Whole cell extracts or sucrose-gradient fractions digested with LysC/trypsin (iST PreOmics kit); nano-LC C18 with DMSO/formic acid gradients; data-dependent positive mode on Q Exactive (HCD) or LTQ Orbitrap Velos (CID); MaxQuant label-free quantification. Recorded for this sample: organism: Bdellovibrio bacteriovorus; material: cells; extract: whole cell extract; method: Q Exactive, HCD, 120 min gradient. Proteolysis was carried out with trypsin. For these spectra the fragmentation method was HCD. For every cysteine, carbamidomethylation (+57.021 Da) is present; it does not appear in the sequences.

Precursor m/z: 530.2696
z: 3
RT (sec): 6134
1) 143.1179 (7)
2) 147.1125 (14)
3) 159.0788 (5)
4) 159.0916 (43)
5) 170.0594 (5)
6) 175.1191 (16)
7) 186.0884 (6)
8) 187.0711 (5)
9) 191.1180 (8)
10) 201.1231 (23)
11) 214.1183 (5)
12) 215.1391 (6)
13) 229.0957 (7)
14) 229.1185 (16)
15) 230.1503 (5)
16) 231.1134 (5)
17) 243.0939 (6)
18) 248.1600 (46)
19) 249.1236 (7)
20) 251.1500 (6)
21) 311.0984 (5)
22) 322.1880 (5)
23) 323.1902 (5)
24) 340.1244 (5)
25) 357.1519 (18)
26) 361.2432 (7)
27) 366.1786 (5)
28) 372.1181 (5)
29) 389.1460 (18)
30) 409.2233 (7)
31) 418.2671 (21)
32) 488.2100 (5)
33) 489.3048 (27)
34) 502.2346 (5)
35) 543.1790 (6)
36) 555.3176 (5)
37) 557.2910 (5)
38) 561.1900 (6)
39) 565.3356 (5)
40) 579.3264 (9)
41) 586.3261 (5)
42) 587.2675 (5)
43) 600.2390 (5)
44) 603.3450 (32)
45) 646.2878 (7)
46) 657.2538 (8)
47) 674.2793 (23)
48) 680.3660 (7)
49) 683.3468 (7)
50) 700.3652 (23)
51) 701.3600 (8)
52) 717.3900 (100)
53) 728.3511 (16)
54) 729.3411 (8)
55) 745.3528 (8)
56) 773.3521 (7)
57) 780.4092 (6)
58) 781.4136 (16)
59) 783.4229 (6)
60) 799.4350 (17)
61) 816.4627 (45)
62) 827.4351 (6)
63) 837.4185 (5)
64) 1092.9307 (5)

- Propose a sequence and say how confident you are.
    WSDIDGVVNNAGITK | 0.99

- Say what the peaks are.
  - y1+, 147.1125
- Imm-W, 159.0916
- NA internal, 186.0884
- y4-NH3++, 201.1231
- VN internal, 214.1183
- IT internal, 215.1391
- NN internal, 229.0957
- DI internal, 229.1185
- y2-H2O+, 230.1503
- y2+, 248.1600
- NNAG internal, 357.1519
- y3+, 361.2432
- b3+, 389.1460
- y4+, 418.2671
- y5+, 489.3048
- b4+, 502.2346
- y6-NH3+, 586.3261
- y6+, 603.3450
- a6+, 646.2878
- b6+, 674.2793
- y7-NH3+, 700.3652
- y7+, 717.3900
- a7+, 745.3528
- b7+, 773.3521
- y8-NH3+, 799.4350
- y8+, 816.4627

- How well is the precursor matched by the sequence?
  Error -1.5 ppm vs. calculated m/z 530.2704.

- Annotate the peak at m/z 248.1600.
  The annotation at m/z 248.1600 is y2+, which stands for the last 2 residues (TK), charge 1+.

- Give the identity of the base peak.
  The ion y7+ gives the peak at m/z 717.3900; it corresponds to the last 7 residues (NNAGITK), charge 1+.